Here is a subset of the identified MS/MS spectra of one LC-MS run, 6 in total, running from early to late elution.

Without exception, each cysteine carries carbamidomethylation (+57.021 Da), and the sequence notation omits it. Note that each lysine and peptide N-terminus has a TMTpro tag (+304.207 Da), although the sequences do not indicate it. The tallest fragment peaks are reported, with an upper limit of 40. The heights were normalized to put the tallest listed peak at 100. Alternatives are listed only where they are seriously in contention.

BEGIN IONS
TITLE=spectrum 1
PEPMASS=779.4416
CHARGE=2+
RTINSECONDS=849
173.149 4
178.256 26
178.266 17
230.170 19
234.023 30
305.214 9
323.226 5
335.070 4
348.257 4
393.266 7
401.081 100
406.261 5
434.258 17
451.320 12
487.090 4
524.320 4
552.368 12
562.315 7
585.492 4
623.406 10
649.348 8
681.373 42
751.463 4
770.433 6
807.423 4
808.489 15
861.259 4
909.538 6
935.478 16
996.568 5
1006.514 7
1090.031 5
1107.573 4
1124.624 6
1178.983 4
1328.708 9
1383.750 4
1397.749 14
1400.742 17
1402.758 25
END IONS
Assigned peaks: {"305.214": "tag ion", "406.261": "a1", "434.258": "b1", "451.320": "y1", "552.368": "y2", "562.315": "b2", "623.406": "y3", "649.348": "b3", "751.463": "y4", "770.433": "prec-H2O 2+", "807.423": "b5", "808.489": "y5", "909.538": "y6", "935.478": "b6", "996.568": "y7", "1006.514": "b7", "1124.624": "y8"}
Suggested sequence: EQSTGQATK
Confidence: 99%
Chemical formula: C53[13C]14H114N14[15N]4O23
Share of listed intensity explained: 30%
Bond coverage: 8 of 8
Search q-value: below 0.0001
Protein match: Copine-6 (Cpne6, Q9Z140)
Order not fixed by the main ion series: none

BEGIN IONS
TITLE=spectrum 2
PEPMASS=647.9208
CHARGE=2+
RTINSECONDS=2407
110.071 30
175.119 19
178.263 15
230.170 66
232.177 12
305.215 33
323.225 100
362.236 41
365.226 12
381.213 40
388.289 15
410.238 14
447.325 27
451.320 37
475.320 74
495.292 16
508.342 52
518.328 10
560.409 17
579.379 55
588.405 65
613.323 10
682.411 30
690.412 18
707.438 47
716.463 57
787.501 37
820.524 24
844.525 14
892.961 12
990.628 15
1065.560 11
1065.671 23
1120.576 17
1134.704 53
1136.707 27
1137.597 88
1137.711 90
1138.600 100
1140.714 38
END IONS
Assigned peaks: {"305.215": "tag ion", "362.236": "b1", "447.325": "a2", "451.320": "y1", "475.320": "b2", "508.342": "y2", "560.409": "a3", "579.379": "y3", "588.405": "b3", "690.412": "y4-NH3", "707.438": "y4", "716.463": "b4", "787.501": "b5", "820.524": "y5", "844.525": "b6"}
Suggested sequence: GLIQAGK
Confidence: 99%
Chemical formula: C46[13C]14H105N11[15N]4O15
Share of listed intensity explained: 41%
Bond coverage: 6 of 6
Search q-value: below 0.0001
Protein match: Pyrroline-5-carboxylate reductase 3 (Pycr3, Q9DCC4)
Order not fixed by the main ion series: none

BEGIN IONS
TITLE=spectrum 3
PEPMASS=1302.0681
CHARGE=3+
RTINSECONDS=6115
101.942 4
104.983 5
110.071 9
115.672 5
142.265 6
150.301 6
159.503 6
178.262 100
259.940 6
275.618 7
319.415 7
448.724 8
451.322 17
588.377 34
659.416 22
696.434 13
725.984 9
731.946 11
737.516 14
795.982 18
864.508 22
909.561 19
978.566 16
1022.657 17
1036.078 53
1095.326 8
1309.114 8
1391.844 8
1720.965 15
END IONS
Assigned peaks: {"110.071": "imm(H)", "451.322": "y1", "588.377": "y2", "659.416": "y3", "696.434": "b8 2+", "731.946": "b9 2+", "737.516": "b1", "795.982": "b11 2+", "864.508": "b12 2+", "909.561": "y5", "978.566": "b14 2+", "1022.657": "b4", "1036.078": "b15 2+", "1391.844": "b8", "1720.965": "y14"}
Suggested sequence: KVADALANAAGHLDDLPGALSALSDLHAHK
Confidence: 90%
Chemical formula: C154[13C]21H286N42[15N]6O51
Share of listed intensity explained: 61%
Bond coverage: 13 of 29
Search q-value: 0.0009
Order not fixed by the main ion series: V2-D4, A5-N8, A10-G11, L13-D14, P17-D25, L26-H27

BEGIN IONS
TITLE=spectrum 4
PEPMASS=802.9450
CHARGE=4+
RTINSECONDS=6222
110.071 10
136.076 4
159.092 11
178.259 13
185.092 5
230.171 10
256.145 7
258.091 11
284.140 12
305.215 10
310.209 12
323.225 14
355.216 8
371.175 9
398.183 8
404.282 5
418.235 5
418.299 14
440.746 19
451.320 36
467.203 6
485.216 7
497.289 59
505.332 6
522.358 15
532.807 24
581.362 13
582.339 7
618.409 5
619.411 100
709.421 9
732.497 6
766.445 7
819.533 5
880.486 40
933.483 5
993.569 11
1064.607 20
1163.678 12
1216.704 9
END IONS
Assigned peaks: {"136.076": "imm(Y)", "159.092": "imm(W)", "185.092": "int. SP", "256.145": "int. PW-CO", "258.091": "int. PC", "284.140": "int. PW", "305.215": "tag ion", "310.209": "y3 2+", "371.175": "int. PCL", "398.183": "int. PWN", "418.299": "b1", "451.320": "y1", "485.216": "int. PWNS", "505.332": "y2-NH3", "522.358": "y2", "581.362": "b2", "619.411": "y3", "709.421": "b3", "732.497": "y4", "766.445": "b4", "819.533": "y5", "880.486": "b5", "993.569": "b6", "1064.607": "b7", "1163.678": "b8", "1216.704": "y8"}
Suggested sequence: LYQGNLAVTTLGSPCLPWNSLPAK
Confidence: 99%
Chemical formula: C134[13C]14H236N32[15N]4O40S
Share of listed intensity explained: 68%
Bond coverage: 14 of 23
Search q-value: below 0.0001
Protein match: Prothrombin (F2, P19221)
Order not fixed by the main ion series: T9-L16, P17-N19

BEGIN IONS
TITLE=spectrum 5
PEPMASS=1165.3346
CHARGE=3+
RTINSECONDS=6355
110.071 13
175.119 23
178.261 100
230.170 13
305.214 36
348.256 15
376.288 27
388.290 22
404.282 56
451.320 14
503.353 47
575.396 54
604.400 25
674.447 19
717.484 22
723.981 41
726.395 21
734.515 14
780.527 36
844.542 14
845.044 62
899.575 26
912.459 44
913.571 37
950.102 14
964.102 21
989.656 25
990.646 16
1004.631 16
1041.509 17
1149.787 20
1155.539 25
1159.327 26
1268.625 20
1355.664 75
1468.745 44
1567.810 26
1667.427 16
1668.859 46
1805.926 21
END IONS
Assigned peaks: {"110.071": "imm(H)", "175.119": "y1", "305.214": "tag ion", "376.288": "a1", "404.282": "b1", "503.353": "b2", "575.396": "b5 2+", "604.400": "b3", "674.447": "b7 2+", "717.484": "b4", "723.981": "b8 2+", "726.395": "y5", "780.527": "b9 2+", "845.044": "b10 2+", "912.459": "y7", "913.571": "b11 2+", "964.102": "b12 2+", "1004.631": "b13-H2O 2+", "1041.509": "y8", "1149.787": "b5", "1155.539": "y9", "1159.327": "prec-H2O 3+", "1268.625": "y10", "1355.664": "y11", "1468.745": "y12", "1567.810": "y13", "1668.859": "y14", "1805.926": "y15"}
Suggested sequence: VVTLKPTVLEHTVISLNEGEQYLFR
Confidence: 99%
Chemical formula: C148[13C]14H263N35[15N]4O45
Share of listed intensity explained: 76%
Bond coverage: 19 of 24
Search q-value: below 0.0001
Protein match: Titin (Ttn, A2ASS6)
Order not fixed by the main ion series: P6-T7, G19-E20, Q21-F24

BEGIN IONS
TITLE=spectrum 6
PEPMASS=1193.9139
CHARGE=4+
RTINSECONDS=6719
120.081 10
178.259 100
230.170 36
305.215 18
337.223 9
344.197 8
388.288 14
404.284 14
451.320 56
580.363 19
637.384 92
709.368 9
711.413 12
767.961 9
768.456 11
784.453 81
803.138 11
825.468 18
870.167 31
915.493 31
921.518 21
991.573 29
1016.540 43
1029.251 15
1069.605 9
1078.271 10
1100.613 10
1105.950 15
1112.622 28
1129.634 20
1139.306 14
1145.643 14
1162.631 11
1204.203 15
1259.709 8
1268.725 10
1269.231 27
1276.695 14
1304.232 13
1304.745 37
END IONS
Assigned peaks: {"120.081": "imm(F)", "305.215": "tag ion", "404.284": "b1", "451.320": "y1", "580.363": "y2", "637.384": "y3", "711.413": "b7 2+", "767.961": "b8 2+", "784.453": "y4", "825.468": "b9 2+", "915.493": "y5", "1016.540": "y6", "1129.634": "y7", "1276.695": "y8"}
Suggested sequence: VNVKNEEIDEM[+15.9949]IKEAPGPINFTVFLTMFGEK
Confidence: 90%
Chemical formula: C192[13C]28H351N41[15N]8O62S2
Share of listed intensity explained: 46%
Bond coverage: 12 of 30
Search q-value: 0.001
Protein match: Myosin regulatory light chain 2, ventricular/cardiac muscle isoform (Myl2, P51667)
Order not fixed by the main ion series: N2-E7, E10-V23

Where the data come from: The sample was sourced from Mus musculus. Experimental condition: material: heart. The proteins underwent trypsin digestion. The peptide ions were fragmented by HCD; the mass spectrometer was Orbitrap Fusion Lumos.